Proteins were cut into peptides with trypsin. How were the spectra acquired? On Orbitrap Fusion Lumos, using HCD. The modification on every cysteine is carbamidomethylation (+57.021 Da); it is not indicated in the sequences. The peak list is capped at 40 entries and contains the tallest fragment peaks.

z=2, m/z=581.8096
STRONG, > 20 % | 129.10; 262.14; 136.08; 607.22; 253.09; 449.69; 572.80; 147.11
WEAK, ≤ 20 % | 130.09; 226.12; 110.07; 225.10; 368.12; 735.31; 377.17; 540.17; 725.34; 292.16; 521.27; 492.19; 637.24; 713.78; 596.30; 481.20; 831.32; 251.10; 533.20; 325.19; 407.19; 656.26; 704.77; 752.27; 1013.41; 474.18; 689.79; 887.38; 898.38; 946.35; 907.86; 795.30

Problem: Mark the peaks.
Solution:
129.10 → y1-H2O
130.09 → y1-NH3
136.08 → imm. Y
147.11 → y1
226.12 → b2
325.19 → b3
572.80 → p-H2O^2+
596.30 → y5
725.34 → y6

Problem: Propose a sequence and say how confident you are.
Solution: QPVLESYQAK
Chance of being right: 0.99
Other possibilities: none

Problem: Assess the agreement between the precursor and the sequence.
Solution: Theory gives m/z 581.8088; the error is then +1.4 ppm.

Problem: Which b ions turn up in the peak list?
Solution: b2 and b3.

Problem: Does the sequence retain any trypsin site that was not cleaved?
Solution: No missed sites.